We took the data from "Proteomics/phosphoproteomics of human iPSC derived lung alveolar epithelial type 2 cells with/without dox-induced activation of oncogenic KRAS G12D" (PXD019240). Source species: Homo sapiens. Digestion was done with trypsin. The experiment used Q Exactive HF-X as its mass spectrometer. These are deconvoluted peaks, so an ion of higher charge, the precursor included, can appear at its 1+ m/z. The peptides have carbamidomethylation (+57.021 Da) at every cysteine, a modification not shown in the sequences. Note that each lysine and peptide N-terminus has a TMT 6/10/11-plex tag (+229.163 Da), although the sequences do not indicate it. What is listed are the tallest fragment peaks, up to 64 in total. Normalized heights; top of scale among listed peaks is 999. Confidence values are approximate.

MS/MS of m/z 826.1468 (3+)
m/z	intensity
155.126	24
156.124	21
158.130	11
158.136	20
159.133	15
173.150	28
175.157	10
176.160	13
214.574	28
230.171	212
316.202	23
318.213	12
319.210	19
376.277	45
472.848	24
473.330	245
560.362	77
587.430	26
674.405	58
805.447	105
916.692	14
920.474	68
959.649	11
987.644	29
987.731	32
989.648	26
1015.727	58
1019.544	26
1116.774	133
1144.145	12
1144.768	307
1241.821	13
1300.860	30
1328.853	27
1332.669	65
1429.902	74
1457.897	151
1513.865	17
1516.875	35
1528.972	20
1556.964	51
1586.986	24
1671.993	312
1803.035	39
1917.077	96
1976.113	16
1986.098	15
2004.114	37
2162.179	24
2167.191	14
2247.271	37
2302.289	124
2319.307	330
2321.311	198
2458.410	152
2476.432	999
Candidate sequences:
1) KKAEPSEVDMNSPK (near certain, 99%)
Modified residues: only the fixed ones | Formula: C97[13C]16H190N22[15N]4O32S | Theoretical neutral mass: 2475.4178 Da | Explained intensity: 73% | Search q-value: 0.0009 | Source protein: Nucleolar RNA helicase 2 (DDX21, Q9NR30) | Position in protein: 60-73 | Neutral mass: 2475.419 Da | Order taken from the database: none
Assigned peaks: 230.171 whole tag, 376.277 y1, 472.848 b2++, 473.330 y2, 560.362 y3, 587.430 b1, 674.405 y4, 805.447 y5, 916.692 a2, 920.474 y6, 987.731 a3, 1015.727 b3, 1019.544 y7, 1116.774 a4, 1144.768 b4, 1241.821 b5, 1300.860 a6, 1328.853 b6, 1332.669 y10, 1429.902 a7, 1457.897 b7, 1528.972 a8, 1556.964 b8, 1671.993 b9, 1803.035 b10, 1917.077 b11, 1976.113 a12, 1986.098 b12-H2O, 2004.114 b12, 2476.432 prec